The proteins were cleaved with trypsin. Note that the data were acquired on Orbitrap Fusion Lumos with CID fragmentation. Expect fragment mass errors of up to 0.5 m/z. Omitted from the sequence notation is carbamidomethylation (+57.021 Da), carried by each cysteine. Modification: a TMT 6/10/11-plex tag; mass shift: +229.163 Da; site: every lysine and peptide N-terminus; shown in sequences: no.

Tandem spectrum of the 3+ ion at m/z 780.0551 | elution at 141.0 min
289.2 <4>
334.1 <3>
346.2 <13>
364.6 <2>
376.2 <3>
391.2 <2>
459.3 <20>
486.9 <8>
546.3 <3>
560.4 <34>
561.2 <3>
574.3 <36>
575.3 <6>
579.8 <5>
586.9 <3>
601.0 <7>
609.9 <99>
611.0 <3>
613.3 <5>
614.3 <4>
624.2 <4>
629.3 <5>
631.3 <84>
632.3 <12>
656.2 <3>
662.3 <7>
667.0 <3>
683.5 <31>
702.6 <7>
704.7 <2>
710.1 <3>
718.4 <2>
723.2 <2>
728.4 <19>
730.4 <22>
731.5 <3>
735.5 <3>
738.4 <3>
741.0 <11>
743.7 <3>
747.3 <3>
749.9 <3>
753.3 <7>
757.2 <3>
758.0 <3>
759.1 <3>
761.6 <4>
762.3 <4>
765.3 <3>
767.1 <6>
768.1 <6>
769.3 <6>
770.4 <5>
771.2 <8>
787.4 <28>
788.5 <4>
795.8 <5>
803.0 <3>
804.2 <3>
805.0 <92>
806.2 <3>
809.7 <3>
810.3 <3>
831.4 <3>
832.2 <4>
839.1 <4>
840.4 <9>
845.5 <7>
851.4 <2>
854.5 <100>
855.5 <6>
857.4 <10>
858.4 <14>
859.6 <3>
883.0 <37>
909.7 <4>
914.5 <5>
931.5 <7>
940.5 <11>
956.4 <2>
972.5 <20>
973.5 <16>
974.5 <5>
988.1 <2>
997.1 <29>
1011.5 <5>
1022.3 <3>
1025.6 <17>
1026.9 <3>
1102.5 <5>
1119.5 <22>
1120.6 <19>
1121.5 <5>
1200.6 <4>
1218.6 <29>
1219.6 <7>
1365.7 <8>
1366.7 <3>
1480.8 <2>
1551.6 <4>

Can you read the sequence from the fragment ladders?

Since the precursor at m/z 780.0551 has charge 3+, its neutral mass is 2337.143 Da.

y series, C-terminal residue first, counted from water plus a proton (19.018):
y2 289.2: +270.2 = a gap that fits N + R (order open)
y3 346.2: +57.0 = G
y4 459.3: +113.1 = L/I
y5 574.3: +115.0 = D
y6 631.3: +57.0 = G
y7 730.4: +99.1 = V
y8 787.4: +57.0 = G
y9 858.4: +71.0 = A
From the end of the y ladder to the whole peptide (MH+): 1479.8 = an unread stretch

Here is the b series, read from the N-terminus and starting from a proton (1.007):
b? 629.3: +628.3 = an unread stretch
b? 728.4: +99.1 = V
b? 857.4: +129.0 = E
b? 972.5: +115.1 = D
b? 1119.5: +147.0 = F
b? 1218.6: +99.1 = V
b? 1365.7: +147.1 = F
b? 1480.8: +115.1 = D

Partial sequence: [628.3 Da]VEDFVFDAGVGDLG[270.2 Da]. Leu and Ile weigh the same, so both are written L.

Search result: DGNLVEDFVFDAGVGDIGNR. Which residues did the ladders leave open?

The gap of 628.3 is [TMT6plex]-DGNL, calculated 628.338.
The gap of 270.2 is NR, calculated 270.144.
The whole peptide comes to 2337.144 Da, against 2337.143 measured.

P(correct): 0.99
Ions assigned: 289.2: y2 | 346.2: y3 | 459.3: y4 | 574.3: y5 | 631.3: y6 | 730.4: y7 | 787.4: y8 | 858.4: y9 | 629.3: b4 | 728.4: b5 | 857.4: b6 | 972.5: b7 | 1119.5: b8 | 1218.6: b9 | 1365.7: b10 | 683.5: b10^2 | 1480.8: b11 | 741.0: b11^2 | 805.0: b13^2 | 854.5: b14^2 | 883.0: b15^2 | 940.5: b16^2 | 997.1: b17^2 | 1025.6: b18^2 | 1200.6: b9-H2O | 560.4: b8^2 or y11^2 | 609.9: b9^2 or y12^2 | 840.4: b6-NH3 or y9-H2O | 575.3: y5 13C | 632.3: y6 13C | 731.5: y7 13C | 788.5: y8 13C | 859.6: y9 13C